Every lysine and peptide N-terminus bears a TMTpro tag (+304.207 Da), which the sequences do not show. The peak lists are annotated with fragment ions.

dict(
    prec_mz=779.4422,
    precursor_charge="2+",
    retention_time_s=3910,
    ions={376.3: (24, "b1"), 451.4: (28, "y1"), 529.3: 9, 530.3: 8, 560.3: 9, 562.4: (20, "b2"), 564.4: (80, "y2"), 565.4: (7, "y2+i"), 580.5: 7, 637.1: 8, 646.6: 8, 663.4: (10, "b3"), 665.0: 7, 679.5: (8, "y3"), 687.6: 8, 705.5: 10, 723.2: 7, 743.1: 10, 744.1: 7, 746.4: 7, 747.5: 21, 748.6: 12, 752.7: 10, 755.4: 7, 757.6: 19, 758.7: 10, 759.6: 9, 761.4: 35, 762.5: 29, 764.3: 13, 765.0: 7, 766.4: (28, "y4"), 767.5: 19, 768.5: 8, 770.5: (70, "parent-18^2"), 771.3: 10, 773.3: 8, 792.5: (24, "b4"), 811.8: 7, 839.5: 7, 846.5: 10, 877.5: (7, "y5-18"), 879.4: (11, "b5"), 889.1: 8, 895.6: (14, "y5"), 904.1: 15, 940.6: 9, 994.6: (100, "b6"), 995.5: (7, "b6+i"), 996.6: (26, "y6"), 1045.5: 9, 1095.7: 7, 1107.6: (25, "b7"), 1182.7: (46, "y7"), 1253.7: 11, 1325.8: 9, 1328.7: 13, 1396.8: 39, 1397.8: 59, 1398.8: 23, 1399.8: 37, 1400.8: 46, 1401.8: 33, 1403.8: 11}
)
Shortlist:
- AWTESDLK, 99%
Formula: C58[13C]14H114N12[15N]4O21
Bond coverage: 7 of 7
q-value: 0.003
From protein: Large ribosomal subunit protein eL14 (RpL14, P55841)
Location: 76-83
Taxon: Drosophila melanogaster
Order not fixed by the main ion series: none

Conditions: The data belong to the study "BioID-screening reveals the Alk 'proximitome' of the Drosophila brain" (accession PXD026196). Organism(s): Drosophila melanogaster. Protein cleavage by trypsin. The instrument was Orbitrap Fusion Lumos, and the fragmentation method was CID. Fragment m/z values are accurate only to about 0.5.